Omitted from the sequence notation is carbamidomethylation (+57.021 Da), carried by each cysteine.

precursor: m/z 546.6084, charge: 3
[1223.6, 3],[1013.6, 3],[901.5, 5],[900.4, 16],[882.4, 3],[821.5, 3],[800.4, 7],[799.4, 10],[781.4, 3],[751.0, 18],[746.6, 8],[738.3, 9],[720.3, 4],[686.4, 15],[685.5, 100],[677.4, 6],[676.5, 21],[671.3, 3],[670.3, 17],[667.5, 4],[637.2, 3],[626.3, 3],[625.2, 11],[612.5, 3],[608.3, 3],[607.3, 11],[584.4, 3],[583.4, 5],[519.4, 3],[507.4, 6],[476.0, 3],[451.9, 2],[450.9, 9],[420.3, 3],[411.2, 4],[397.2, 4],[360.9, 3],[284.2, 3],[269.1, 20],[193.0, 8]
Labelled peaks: y2 284.2, y3 397.2, y4 583.4, y5 670.3, y6 799.4, y7 900.4, y7(2+) 450.9, y8 1013.6, y8(2+) 507.4, y12(2+) 685.5, y13(2+) 751.0, b2 269.1, b6 625.2, b7 738.3, b8(2+) 420.3, b13(2+) 746.6, y6-H2O 781.4, y7-H2O 882.4, y12-H2O(2+) 676.5, b6-H2O 607.3, b7-H2O 720.3, b8-H2O(2+) 411.2, b11-H2O 1223.6, b6-H2O M+1 608.3, b6 M+1 626.3, y5 M+1 671.3, y7 M+1 901.5
Leading candidate: HMPTGTLTESWLHK - 0.99
Modified residues: none
Formula: C73H112N20O21S
Precursor error: +0.1 ppm
Cleavages seen: 10 of 13
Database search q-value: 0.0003
Taxon: Trypanosoma cruzi
Measured neutral mass: 1636.803 Da
Stretches of unproven order: P3-T6

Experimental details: Material from Trypanosoma cruzi Dm28c was analysed. Proteins were proteolysed with trypsin. Note that the instrument was LTQ Orbitrap XL ETD. Fragments were measured at unit resolution, so match them within 0.5 m/z.